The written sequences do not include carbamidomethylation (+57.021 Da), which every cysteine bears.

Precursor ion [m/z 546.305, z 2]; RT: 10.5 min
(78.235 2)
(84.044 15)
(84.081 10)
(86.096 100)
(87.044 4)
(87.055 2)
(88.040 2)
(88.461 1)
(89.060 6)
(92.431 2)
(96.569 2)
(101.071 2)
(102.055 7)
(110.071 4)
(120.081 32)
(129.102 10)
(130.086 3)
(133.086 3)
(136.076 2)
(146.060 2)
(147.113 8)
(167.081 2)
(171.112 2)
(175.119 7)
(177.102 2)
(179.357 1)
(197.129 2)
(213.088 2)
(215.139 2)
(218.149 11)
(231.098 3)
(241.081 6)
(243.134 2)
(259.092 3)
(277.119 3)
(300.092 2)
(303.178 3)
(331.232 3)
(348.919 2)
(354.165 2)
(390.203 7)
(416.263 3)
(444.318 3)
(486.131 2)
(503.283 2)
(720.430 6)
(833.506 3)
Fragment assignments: imm. E-H2O 84.044 | imm. K-NH3 84.081 | imm. L/I 86.096 | a1 102.055 | imm. F 120.081 | y1-H2O 129.102 | y1-NH3 130.086 | y1 147.113 | internal EI-CO 215.139 | y2 218.149 | a2 231.098 | b2-H2O 241.081 | internal EI 243.134 | b2 259.092 | internal FE 277.119 | y3 331.232 | b3-H2O 354.165 | internal EIF 390.203 | y4 444.318 | internal IFEL 503.283 | y6 720.430 | y7 833.506
Best match: EEIFELIAK 99%
Molecular formula: C51H82N10O16; Theoretical neutral mass: 1090.5910 Da; Bond coverage: 6 of 8; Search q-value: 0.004; Order taken from the database: F4-E5

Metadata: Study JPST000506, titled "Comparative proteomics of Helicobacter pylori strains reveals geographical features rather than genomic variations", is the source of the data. Sample details: organism: Helicobacter pylori. Peptides were generated by digestion with trypsin.